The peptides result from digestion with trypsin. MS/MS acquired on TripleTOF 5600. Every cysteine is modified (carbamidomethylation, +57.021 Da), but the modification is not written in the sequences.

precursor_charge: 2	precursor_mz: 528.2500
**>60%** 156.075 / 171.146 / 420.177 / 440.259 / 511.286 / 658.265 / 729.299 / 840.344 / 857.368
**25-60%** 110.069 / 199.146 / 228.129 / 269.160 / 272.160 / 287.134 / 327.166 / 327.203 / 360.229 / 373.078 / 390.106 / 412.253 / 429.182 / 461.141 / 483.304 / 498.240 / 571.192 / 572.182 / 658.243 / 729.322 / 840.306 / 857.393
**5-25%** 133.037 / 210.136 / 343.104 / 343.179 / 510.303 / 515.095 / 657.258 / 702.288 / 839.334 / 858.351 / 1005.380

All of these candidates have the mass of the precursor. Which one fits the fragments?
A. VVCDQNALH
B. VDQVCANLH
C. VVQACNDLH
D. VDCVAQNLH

Answer: C (VVQACNDLH).

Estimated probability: 99%
Matched peaks: 110.069 (imm H), 156.075 (y1), 171.146 (a2), 199.146 (b2), 269.160 (y2), 327.203 (b3), 390.106 (internal CND), 420.177 (y7-H2O^2), 429.182 (y7^2), 498.240 (y4), 658.265 (y5), 729.299 (y6), 839.334 (y7-H2O), 840.344 (y7-NH3), 857.368 (y7)